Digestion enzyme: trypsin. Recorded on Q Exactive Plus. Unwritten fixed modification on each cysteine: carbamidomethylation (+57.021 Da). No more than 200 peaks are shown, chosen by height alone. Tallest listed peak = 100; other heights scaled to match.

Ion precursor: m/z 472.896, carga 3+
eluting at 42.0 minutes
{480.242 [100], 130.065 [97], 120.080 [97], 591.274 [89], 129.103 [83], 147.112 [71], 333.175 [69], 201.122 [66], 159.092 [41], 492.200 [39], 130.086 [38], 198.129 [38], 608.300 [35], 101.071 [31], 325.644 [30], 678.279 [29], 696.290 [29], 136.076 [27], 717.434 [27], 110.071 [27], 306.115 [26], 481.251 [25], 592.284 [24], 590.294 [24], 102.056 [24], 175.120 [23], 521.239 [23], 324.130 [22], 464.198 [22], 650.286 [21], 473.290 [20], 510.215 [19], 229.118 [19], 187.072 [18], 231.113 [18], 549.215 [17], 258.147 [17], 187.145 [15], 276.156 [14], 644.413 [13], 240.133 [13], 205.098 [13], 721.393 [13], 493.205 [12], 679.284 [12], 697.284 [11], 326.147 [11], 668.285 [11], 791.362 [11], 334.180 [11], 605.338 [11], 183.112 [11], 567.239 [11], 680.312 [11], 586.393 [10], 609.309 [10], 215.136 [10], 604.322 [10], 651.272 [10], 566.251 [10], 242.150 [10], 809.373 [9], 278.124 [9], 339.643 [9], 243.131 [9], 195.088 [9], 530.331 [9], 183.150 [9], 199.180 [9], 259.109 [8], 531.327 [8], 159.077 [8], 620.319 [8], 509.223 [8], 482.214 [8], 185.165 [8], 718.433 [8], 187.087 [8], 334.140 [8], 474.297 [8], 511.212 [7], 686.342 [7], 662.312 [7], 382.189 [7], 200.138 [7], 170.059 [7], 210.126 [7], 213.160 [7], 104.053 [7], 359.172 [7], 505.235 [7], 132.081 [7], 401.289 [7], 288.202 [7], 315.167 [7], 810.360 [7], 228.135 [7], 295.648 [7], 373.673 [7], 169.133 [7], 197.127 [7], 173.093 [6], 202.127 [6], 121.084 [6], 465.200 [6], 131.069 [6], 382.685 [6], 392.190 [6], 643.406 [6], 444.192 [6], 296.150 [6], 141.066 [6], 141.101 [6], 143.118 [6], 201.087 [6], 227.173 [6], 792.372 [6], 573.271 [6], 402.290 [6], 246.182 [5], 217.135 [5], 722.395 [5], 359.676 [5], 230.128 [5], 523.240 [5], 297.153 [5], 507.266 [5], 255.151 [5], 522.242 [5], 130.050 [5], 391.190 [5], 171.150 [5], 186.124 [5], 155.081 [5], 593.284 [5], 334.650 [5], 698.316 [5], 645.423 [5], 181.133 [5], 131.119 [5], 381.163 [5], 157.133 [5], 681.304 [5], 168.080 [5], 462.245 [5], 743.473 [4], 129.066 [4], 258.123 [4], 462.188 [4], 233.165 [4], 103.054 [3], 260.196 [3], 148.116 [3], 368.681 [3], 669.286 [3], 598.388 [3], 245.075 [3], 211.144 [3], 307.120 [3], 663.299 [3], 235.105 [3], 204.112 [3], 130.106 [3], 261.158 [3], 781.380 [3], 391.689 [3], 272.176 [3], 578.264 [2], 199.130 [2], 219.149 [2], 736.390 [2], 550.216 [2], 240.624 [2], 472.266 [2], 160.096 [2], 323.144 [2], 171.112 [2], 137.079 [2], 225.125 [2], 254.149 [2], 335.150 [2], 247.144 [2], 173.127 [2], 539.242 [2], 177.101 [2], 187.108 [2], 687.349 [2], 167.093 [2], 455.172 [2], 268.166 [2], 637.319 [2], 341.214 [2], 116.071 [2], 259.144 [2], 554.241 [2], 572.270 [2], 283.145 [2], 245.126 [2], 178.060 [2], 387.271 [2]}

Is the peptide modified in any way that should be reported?
No modification to report.

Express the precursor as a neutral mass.
The calculation (m/z − 1.00728) × 3 returns 1415.666 Da.

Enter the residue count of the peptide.
A total of 11 residues.

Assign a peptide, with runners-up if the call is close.
EGHWWLQFGEK (confidence 99%)

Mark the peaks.
101.071 -> imm. Q | 102.056 -> a1 | 110.071 -> imm. H | 120.080 -> imm. F | 121.084 -> imm. F M+1 | 129.103 -> y1-18 | 130.086 -> y1-17 | 147.112 -> y1 | 148.116 -> y1 M+1 | 159.077 -> a2 | 159.092 -> imm. W | 160.096 -> imm. W M+1 | 167.093 -> y3^2 | 177.101 -> internal-FG-28 | 187.072 -> b2 | 195.088 -> internal-GH | 205.098 -> internal-FG | 240.624 -> y4^2 | 242.150 -> internal-LQ | 258.147 -> y2-18 | 276.156 -> y2 | 295.648 -> y5-18^2 | 306.115 -> b3-18 | 307.120 -> b3-18 M+1 | 315.167 -> y3-18 | 324.130 -> b3 | 333.175 -> y3 | 334.140 -> internal-FGE | 334.180 -> y3 M+1 | 339.643 -> b5-18^2 | 480.242 -> y4 | 482.214 -> a4 | 492.200 -> b4-18 | 493.205 -> b4-18 M+1 | 510.215 -> b4 | 590.294 -> y5-18 | 591.274 -> y5-17 | 608.300 -> y5 | 609.309 -> y5 M+1 | 678.279 -> b5-18 | 679.284 -> b5-18 M+1 | 696.290 -> b5 | 721.393 -> y6 | 722.395 -> y6 M+1 | 781.380 -> a6 | 791.362 -> b6-18 | 792.372 -> b6-18 M+1 | 809.373 -> b6

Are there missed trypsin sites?
None.

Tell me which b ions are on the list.
b2, b3, b4, b5 and b6.